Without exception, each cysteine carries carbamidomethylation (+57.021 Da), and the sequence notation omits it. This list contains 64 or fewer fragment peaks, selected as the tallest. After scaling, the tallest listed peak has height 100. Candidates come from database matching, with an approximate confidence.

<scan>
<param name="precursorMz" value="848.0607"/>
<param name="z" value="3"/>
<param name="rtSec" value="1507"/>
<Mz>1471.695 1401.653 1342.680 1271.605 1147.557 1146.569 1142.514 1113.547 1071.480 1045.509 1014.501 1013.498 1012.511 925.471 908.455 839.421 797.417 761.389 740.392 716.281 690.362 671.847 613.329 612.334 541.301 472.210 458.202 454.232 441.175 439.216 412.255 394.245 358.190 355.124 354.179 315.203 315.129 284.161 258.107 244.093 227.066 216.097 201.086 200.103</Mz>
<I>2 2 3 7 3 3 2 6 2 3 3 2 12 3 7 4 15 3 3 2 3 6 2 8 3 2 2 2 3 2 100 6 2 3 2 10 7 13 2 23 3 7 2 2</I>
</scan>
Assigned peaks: 315.20 (y3); 412.26 (y4); 541.30 (y5); 612.33 (y6); 740.39 (y7); 797.42 (y8); 925.47 (y9); 1012.51 (y10); 1113.55 (y11); 1271.61 (y13); 1471.70 (y15); 244.09 (b2); 315.13 (b3); 716.28 (b7); 1071.48 (b11); 1142.51 (b12); 394.25 (y4-H2O); 908.46 (y9-NH3); 454.23 (y9-H2O++); 227.07 (b2-NH3); 355.12 (b4-NH3); 441.18 (b5-H2O); 216.10 (a2); 200.10 (int QA); 201.09 (int AE); 258.11 (int QE)
First choice: DQAGSQEGGLQAEGTTSQGQAEPPAK
P(correct): 99%
Mods: none | Molecular formula: C102H164N32O44 | Precursor mass error: +0.9 ppm | From protein: ParBC domain-containing protein (padC, Q1D3H3) | Residues: 176-201 | Organism: Myxococcus xanthus | Precursor neutral mass: 2541.160 Da

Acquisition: This sample is of Myxococcus xanthus DK 1622 origin. Recorded for this sample: strain: DK1622 derivative. The digest was prepared with trypsin. Instrument of acquisition: Q Exactive.